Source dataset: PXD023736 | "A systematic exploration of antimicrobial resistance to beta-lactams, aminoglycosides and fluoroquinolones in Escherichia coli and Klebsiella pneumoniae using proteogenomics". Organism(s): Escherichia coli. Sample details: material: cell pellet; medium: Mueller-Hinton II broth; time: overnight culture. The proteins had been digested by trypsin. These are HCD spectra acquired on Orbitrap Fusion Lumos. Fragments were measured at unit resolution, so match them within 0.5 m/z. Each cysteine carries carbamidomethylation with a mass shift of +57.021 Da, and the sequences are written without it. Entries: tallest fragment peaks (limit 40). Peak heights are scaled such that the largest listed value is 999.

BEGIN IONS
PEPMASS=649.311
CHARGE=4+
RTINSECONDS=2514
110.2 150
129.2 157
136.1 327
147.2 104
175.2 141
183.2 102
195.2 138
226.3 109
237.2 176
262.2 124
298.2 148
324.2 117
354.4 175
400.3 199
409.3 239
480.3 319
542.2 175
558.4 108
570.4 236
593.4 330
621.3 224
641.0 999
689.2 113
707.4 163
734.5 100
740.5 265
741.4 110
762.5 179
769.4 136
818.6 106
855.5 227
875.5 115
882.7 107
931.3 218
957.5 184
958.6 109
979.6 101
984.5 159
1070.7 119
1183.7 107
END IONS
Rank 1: M[Oxidation]DN[Deamidated]GEGLPQYIKDHPIYYAGPAK, probability 80%
Explained peaks: 110.2 H immonium; 136.1 Y immonium; 147.2 y1+; 298.2 y3-NH3+; 480.3 b9++; 621.3 b6+ or y16+++; 734.5 b7+; 769.4 y7+; 818.6 y14++; 882.7 y15++ or y8+; 931.3 y16++; 979.6 y9+